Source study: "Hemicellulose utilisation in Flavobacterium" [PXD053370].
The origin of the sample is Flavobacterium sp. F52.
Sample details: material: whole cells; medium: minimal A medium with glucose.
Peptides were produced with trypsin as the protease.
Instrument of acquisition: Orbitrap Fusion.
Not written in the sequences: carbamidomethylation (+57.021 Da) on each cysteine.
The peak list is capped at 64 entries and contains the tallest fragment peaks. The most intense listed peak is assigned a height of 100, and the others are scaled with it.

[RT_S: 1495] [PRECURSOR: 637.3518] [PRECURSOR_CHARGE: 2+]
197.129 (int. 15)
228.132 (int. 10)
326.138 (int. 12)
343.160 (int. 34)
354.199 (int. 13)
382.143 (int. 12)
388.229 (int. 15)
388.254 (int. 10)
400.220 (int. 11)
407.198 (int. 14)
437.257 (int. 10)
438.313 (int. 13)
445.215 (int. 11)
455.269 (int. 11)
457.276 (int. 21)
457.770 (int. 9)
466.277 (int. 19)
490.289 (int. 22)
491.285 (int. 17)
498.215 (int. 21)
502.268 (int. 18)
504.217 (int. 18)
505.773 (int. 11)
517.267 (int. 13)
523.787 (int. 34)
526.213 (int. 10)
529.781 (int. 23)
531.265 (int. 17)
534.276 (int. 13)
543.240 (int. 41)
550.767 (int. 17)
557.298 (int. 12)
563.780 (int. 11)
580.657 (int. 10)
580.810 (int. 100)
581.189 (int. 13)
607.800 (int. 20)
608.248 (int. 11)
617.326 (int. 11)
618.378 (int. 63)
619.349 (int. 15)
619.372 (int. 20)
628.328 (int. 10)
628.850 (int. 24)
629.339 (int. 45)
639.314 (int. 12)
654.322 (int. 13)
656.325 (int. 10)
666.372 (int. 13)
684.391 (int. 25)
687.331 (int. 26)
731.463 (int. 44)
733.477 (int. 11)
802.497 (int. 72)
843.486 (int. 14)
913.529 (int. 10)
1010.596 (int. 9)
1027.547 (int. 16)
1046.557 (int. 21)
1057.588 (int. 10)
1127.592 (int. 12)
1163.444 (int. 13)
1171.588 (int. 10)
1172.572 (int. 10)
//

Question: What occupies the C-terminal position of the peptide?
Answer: K (lysine).

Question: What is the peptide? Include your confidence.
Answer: LNDEAIKELTK - high

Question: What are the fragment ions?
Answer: 580.810 [y10²⁺], 802.497 [y7], 618.378 [y5], 731.463 [y6], 543.240 [b5], 343.160 [b3], 523.787 [y9²⁺], 490.289 [y4], 1046.557 [y9], 457.276 [y8-H2O²⁺], 466.277 [y8²⁺], 326.138 [b3-NH3], 1127.592 [b10], 526.213 [b5-NH3], 228.132 [b2], 628.328 [a6], 656.325 [b6], 913.529 [y8-H2O], 457.770 [y8-NH3²⁺]